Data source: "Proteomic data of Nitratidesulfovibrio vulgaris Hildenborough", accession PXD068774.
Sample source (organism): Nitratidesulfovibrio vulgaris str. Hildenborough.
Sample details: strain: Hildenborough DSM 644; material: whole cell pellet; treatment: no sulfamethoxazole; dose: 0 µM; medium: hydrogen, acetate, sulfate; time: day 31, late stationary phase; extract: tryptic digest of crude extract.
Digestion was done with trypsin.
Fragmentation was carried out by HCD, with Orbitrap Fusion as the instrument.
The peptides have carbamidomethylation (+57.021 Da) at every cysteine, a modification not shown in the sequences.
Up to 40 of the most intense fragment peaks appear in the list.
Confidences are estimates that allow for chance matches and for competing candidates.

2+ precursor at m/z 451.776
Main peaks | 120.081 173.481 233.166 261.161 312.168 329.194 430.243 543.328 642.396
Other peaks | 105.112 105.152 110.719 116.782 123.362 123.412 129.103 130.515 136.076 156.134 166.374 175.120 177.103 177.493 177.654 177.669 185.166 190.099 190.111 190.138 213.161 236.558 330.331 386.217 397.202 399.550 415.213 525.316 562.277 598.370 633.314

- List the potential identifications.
  FLVLTPGR
Confidence: very strong, 99%

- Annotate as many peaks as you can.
  120.081 → F immonium
175.120 → y1
185.166 → LV-CO internal
213.161 → LV internal
233.166 → a2
261.161 → b2
312.168 → y3-NH3
329.194 → y3
430.243 → y4
525.316 → y5-H2O
543.328 → y5
642.396 → y6